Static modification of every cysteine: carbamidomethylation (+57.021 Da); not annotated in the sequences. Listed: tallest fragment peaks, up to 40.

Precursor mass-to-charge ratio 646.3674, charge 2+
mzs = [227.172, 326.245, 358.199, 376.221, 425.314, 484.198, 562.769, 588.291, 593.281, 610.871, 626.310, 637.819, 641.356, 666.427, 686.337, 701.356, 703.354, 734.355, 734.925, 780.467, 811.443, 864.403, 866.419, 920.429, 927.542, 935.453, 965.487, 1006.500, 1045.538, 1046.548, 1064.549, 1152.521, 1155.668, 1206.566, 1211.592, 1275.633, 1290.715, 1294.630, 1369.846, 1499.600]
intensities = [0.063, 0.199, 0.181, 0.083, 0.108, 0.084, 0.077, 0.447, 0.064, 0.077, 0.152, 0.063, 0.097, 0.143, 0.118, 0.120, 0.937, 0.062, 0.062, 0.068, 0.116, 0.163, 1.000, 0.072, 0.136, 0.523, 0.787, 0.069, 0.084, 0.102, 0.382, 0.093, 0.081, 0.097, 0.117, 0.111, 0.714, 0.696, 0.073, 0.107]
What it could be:
1. HNIFNPPIIAR | fairly confident, 90%
Elemental formula: C60H94N18O14; Calculated monoisotopic mass: 1290.7197 Da; Mass error: +0.4 ppm; Cleavages seen: 3 of 10; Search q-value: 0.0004; Protein: Coagulation factor VIII (F8, P00451); Protein positions: 2156-2166; Protein's organism: Homo sapiens
Peaks accounted for:
b5	626.310
y6	666.427
y7	780.467
y8	927.542

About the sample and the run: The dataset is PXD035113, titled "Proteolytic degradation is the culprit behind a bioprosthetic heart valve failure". This sample is of Homo sapiens origin. The proteins had been digested by trypsin. The experiment used maXis as its mass spectrometer.